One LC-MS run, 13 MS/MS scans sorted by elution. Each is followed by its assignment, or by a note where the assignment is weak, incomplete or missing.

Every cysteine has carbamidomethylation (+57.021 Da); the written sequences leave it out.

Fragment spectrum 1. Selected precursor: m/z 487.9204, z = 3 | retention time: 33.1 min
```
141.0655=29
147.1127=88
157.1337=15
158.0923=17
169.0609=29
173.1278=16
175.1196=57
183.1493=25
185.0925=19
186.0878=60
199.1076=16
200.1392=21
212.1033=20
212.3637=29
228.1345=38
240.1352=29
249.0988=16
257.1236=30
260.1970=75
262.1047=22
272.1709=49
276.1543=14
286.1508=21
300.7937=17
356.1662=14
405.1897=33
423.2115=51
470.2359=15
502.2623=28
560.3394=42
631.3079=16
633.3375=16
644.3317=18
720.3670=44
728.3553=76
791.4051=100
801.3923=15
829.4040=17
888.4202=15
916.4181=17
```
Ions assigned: y1+ +R (175.1196) | y2+ +P (272.1709) | y4+ +TE (502.2623) | y5+ +E (631.3079) | y6+ +P (728.3553) | y7+ +T (829.4040) | b2+ +ER (286.1508) | b3+ +H (423.2115) | b5+ +PL (633.3375) | b11++ (644.3317) | y1-NH3+ (158.0923) | y6-NH3++ (356.1662)
Top candidate: ERHPLTPETEPR (99%)
Calculated mass: 1460.7372 Da
Mass error: +1.5 ppm
Backbone bonds with an ion: 8 of 11
Protein: Steryl-sulfatase (Sts, P15589)
Residues: 510-521
Taxon: Rattus norvegicus
Residues the ladder does not order: E1-R2, P4-L5, T9-E10

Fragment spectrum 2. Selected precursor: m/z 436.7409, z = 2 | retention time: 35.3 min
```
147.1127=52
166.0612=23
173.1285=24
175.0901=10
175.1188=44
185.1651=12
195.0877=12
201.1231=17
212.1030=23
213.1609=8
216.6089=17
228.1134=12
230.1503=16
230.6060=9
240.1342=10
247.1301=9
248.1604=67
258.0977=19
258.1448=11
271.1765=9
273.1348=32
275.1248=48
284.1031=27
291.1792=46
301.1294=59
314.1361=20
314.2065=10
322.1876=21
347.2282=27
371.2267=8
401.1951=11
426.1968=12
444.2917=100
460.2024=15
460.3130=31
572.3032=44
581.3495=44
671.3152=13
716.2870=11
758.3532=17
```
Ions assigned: y1+ +R (175.1188) | y4+ +GVL (444.2917) | y5+ +H (581.3495) | y5++ (291.1792) | y2-NH3+ (271.1765)
Top candidate: AGYHGVLR (90%)
Calculated mass: 871.4664 Da
Mass error: +0.9 ppm
Backbone bonds with an ion: 3 of 7
Protein: Alpha-tocopherol transfer protein (Ttpa, P41034)
Residues: 98-105
Taxon: Rattus norvegicus
Residues the ladder does not order: A1-Y3, G5-L7

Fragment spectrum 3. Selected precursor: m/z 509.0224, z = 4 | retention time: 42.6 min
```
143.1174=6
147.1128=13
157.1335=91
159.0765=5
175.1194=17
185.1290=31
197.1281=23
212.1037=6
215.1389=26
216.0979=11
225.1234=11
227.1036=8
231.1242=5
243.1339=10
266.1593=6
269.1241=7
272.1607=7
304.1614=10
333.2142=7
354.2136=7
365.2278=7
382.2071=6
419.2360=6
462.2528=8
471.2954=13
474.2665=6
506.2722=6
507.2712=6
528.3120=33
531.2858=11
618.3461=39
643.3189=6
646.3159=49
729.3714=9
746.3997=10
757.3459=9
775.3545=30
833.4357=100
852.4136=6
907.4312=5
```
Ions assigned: y1+ +K (147.1128) | y4+ +PNI (471.2954) | y5+ +G (528.3120) | b2+ +KH (266.1593) | b3+ +V (365.2278) | b7+ (852.4136)
Top candidate: KHVTEQEKPEEGLGPNIK (90%)
Calculated mass: 2032.0589 Da
Mass error: +0.8 ppm
Backbone bonds with an ion: 6 of 17
Protein: dolichyl-diphosphooligosaccharide--protein glycotransferase (Stt3b, A0ABK0L9F4)
Residues: 517-534
Taxon: Rattus norvegicus
Residues the ladder does not order: K1-H2, T4-E7, K8-L13, P15-I17
Probable second peptide in the scan: ELEDGGLER/2 at m/z 509.25, with y1+ (175.1194) | b2+ (243.1339) | y2+ (304.1614) | y4+ (474.2665) | y5+ (531.2858) | y6+ (646.3159) | y7+ (775.3545)

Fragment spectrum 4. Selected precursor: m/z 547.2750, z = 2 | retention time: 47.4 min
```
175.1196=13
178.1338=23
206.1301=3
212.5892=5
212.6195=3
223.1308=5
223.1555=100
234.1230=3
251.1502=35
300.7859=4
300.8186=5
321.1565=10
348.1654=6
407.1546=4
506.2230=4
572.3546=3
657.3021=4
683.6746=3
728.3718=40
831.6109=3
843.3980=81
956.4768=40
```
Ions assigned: y1+ +R (175.1196) | y6+ (728.3718) | y7+ +D (843.3980) | y8+ +I (956.4768) | b2+ +HI (251.1502) | b6+ (657.3021) | y2-NH3+ (321.1565) | b3-H2O+ (348.1654) | a2+ (223.1555) | DGAY internal (407.1546)
Top candidate: HIDGAYVYR (99%)
Calculated mass: 1092.5352 Da
Mass error: +0.2 ppm
Backbone bonds with an ion: 5 of 8
Protein: Aldo-keto reductase family 1 member D1 (Akr1d1, P31210)
Residues: 50-58
Taxon: Rattus norvegicus
Residues the ladder does not order: G4-Y6, V7-Y8

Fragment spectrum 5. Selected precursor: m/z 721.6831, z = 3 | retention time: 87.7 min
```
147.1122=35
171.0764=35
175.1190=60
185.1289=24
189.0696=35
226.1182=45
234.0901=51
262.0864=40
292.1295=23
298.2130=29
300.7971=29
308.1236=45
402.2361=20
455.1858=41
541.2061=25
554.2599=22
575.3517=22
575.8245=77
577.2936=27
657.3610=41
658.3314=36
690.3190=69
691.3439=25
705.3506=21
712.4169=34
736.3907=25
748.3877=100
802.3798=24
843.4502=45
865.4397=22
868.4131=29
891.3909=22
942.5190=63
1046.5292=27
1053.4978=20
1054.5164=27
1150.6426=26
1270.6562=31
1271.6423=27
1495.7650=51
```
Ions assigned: y1+ +R (175.1190) | y5+ (575.3517) | y6+ +H (712.4169) | y7+ +M (843.4502) | y8+ +V (942.5190) | y11+ +NDV (1270.6562) | y13+ +PQ (1495.7650) | y13++ (748.3877) | b2+ +CT (262.0864) | y12-NH3++ (691.3439) | a2+ (234.0901) | SGY internal (308.1236) | PQND internal (455.1858) | PQNDV internal (554.2599)
Top candidate: CTSGYVPQNDVVMHTVTVR (90%)
Calculated mass: 2162.0249 Da
Mass error: +1.2 ppm
Backbone bonds with an ion: 8 of 18
Residues the ladder does not order: C1-T2, S3-V6, P7-Q8, N9-V11, T15-V18

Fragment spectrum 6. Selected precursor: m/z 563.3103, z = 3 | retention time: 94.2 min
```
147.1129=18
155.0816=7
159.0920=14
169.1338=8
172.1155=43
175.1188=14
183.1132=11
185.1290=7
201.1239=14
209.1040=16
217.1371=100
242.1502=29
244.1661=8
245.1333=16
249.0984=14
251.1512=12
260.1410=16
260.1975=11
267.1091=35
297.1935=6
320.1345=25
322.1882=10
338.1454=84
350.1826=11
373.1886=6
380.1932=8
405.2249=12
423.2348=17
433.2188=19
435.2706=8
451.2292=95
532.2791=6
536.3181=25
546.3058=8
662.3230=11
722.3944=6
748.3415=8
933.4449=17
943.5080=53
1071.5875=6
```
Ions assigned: y1+ +K (147.1129) | y2+ +L (260.1975) | y14++ (722.3944) | b2+ +MI (245.1333) | b4+ +AG (373.1886) | b9+ (943.5080) | b11+ +AG (1071.5875) | a2+ (217.1371) | IAG internal (242.1502)
Top candidate: MIAGIMKPTAGEVELK (90%)
Calculated mass: 1686.9048 Da
Mass error: +2.5 ppm
Backbone bonds with an ion: 6 of 15
Residues the ladder does not order: M1-I2, A3-G4, I5-T9, A10-G11, E12-E14

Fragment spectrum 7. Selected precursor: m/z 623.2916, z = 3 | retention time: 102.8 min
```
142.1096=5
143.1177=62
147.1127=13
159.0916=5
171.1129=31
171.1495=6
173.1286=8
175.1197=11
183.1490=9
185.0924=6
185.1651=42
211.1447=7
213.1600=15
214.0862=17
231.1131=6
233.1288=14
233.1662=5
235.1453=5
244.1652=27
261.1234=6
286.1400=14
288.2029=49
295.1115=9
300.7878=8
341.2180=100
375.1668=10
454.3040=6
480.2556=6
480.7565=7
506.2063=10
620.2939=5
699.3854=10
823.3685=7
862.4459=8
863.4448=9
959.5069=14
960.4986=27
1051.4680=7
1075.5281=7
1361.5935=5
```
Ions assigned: y1+ +R (175.1197) | y2+ +I (288.2029) | y8+ (1051.4680) | y10+ +FY (1361.5935) | b2+ +VL (213.1600) | a2+ (185.1651)
Top candidate: VLFM[+15.9949]FYEDM[+15.9949]KEDIR (90%)
Calculated mass: 1866.8532 Da
Mass error: -0.1 ppm
Backbone bonds with an ion: 5 of 13
Residues the ladder does not order: V1-L2, F3-M4, F5-Y6, E7-D12
Probable second peptide in the scan: GLDPYNMLPPK/2 at m/z 622.82, with y1+ (147.1127) | b2+ (171.1129) | y2+ (244.1652) | b3+ (286.1400) | y3+ (341.2180) | y4+ (454.3040) | y6+ (699.3854) | y7+ (862.4459) | y8+ (959.5069)

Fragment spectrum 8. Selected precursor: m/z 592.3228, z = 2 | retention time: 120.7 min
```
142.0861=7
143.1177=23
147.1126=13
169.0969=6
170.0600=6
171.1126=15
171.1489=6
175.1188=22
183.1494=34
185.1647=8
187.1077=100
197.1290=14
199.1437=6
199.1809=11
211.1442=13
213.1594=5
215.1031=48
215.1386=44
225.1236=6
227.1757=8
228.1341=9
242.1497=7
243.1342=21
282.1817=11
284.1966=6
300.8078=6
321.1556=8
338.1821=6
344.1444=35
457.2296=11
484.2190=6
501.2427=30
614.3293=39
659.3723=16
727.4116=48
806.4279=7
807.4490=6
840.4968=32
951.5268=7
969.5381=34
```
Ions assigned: y1+ +R (175.1188) | y2+ +Y (338.1821) | y3+ +Y (501.2427) | y4+ +I (614.3293) | y5+ +L (727.4116) | y6+ +L (840.4968) | y7+ +E (969.5381) | b2+ +DV (215.1031) | b3+ +E (344.1444) | b4+ +L (457.2296) | y2-NH3+ (321.1556) | y3-NH3+ (484.2190) | y7-H2O+ (951.5268) | a2+ (187.1077) | LL-CO internal (199.1809) | EL-CO internal (215.1386) | EL-H2O internal (225.1236) | LL internal (227.1757) | EL internal (243.1342)
Top candidate: DVELLIYYR (99%)
Calculated mass: 1182.6285 Da
Mass error: +2.2 ppm
Backbone bonds with an ion: 7 of 8
Residues the ladder does not order: D1-V2

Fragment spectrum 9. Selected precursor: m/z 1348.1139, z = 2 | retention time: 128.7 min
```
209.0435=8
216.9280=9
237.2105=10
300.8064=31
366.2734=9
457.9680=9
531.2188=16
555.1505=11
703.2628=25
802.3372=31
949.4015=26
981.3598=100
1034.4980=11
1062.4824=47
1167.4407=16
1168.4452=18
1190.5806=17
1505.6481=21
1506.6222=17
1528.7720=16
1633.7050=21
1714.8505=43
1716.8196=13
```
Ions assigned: y4+ (555.1505) | y8+ (981.3598) | y9+ +W (1167.4407) | y12+ +PQL (1505.6481) | b4+ (531.2188) | b6+ +GD (703.2628) | b7+ +V (802.3372) | b8+ +F (949.4015) | b9+ +I (1062.4824) | b10+ +K (1190.5806) | b13+ +PQL (1528.7720) | b14+ +W (1714.8505) | y9+ isotope (1168.4452)
Top candidate: YETHGDVFIKPQLWPLTDCCES (90%)
Calculated mass: 2694.2094 Da
Mass error: +1.4 ppm
Backbone bonds with an ion: 9 of 21
Protein: C-reactive protein (Crp, P48199)
Residues: 209-230
Taxon: Rattus norvegicus
Residues the ladder does not order: Y1-H4, G5-D6, P11-L13, P15-D18, C19-S22

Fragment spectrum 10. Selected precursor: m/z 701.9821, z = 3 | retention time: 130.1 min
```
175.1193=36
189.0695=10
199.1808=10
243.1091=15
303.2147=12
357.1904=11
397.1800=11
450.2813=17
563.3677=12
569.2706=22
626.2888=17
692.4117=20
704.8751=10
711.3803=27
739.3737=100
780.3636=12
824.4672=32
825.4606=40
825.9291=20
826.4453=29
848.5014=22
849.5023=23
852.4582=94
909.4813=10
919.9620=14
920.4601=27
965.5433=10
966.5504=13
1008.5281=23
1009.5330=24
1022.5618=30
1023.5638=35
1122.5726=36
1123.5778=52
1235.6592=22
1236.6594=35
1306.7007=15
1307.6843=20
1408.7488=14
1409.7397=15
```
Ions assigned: y1+ +R (175.1193) | y6+ (780.3636) | b3-H2O+ (357.1904)
Top candidate: FQVWDYAEGEVETM[+15.9949]LDR (60%)

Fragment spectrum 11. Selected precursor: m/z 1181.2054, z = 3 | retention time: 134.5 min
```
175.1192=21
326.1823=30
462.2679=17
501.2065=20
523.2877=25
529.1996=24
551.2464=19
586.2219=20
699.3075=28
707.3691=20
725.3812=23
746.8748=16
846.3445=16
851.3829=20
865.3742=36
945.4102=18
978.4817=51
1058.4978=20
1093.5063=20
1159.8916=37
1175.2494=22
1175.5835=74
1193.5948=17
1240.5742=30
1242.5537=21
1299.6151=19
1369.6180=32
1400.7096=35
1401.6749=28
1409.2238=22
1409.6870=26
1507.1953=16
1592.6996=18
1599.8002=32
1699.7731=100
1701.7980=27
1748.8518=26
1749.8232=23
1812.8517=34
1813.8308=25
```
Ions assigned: y1+ +R (175.1192) | y4+ +SSI (462.2679) | y8+ (978.4817) | y9+ +D (1093.5063) | y10+ +F (1240.5742) | y11+ +E (1369.6180) | y15+ (1699.7731) | y16+ +I (1812.8517) | y22++ (1242.5537) | y27++ (1507.1953) | b4+ (529.1996) | b5+ +G (586.2219) | b6+ +I (699.3075) | b7+ +M[+15.9949] (846.3445) | b8+ +V (945.4102) | b9+ +L (1058.4978) | b14+ (1592.6996) | b15++ +H (865.3742) | a4+ (501.2065)
Top candidate: FDEHGIM[+15.9949]VLGCGPYHIGSSVEFDWCAVSSIR (99%)
Calculated mass: 3540.5901 Da
Mass error: +1.2 ppm
Backbone bonds with an ion: 15 of 30
Protein: Carbamoyl-phosphate synthase [ammonia], mitochondrial (Cps1, P07756)
Residues: 971-1001
Taxon: Rattus norvegicus
Residues the ladder does not order: F1-H4, G10-Y14, G17-V20, W24-V27, S28-I30

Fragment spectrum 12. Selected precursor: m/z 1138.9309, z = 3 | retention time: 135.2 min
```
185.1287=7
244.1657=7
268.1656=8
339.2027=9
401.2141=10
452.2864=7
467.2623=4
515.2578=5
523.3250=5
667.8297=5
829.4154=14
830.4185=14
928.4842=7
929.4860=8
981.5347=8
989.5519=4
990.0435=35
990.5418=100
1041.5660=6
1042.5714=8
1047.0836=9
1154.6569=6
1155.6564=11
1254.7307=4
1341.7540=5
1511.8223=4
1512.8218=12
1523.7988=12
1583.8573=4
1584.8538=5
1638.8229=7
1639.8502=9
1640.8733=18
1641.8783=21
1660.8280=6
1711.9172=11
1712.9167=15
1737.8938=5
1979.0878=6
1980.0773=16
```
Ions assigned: y2+ +PK (244.1657) | y13+ (1523.7988) | y14+ +D (1638.8229) | y15+ +V (1737.8938) | b14-H2O++ (667.8297)
Top candidate: GMPLLHSVQSSGASVLIVDPDLQENLEEVLPK (60%)

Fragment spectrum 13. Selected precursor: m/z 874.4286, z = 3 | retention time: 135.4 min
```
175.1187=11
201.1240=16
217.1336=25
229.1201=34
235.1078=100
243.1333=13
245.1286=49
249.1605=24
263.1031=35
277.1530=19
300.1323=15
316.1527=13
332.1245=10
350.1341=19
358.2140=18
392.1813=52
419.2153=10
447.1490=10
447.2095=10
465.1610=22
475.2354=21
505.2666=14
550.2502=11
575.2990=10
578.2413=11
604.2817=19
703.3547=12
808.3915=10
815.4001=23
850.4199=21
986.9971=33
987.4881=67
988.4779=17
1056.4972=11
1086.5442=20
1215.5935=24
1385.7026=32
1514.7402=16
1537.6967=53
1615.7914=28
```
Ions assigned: y1+ +R (175.1187) | y3+ +HY (475.2354) | y4+ +E (604.2817) | y5+ +V (703.3547) | y6+ +F (850.4199) | y7+ +H (987.4881) | y8+ +V (1086.5442) | y9+ +E (1215.5935) | y11+ +GL (1385.7026) | y12+ +E (1514.7402) | y13+ +T (1615.7914) | y13++ (808.3915) | y16++ +PFI (986.9971) | b2+ +DF (263.1031) | b3+ +S (350.1341) | b4+ +D (465.1610) | b5+ +L (578.2413) | b3-H2O+ (332.1245) | b4-H2O+ (447.1490) | b9-H2O+ (988.4779) | a2+ (235.1078) | a5+ (550.2502) | DL-CO internal (201.1240) | PF-CO internal (217.1336) | DL internal (229.1201) | LE internal (243.1333) | PF internal (245.1286) | SDL internal (316.1527) | PFI internal (358.2140)
Top candidate: DFSDLAPFITEGLEVHFVEHYR (99%)
Calculated mass: 2620.2598 Da
Mass error: +1.6 ppm
Backbone bonds with an ion: 16 of 21
Protein: Lon protease homolog, mitochondrial (Lonp1, Q924S5)
Residues: 909-930
Taxon: Rattus norvegicus
Residues the ladder does not order: D1-F2, P7-I9, G12-L13, H20-Y21

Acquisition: The sample derives from Rattus norvegicus. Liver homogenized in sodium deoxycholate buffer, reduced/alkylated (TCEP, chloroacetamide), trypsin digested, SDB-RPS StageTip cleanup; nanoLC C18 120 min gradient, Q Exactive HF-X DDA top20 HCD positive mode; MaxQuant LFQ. Conditions of this sample: strain: Sprague-Dawley; material: liver; treatment: none (standard diet alone); dose: 0 mg/kg body weight; medium: standard diet; time: 12 weeks. The peptides come from proteins digested with trypsin. Fragmentation | HCD.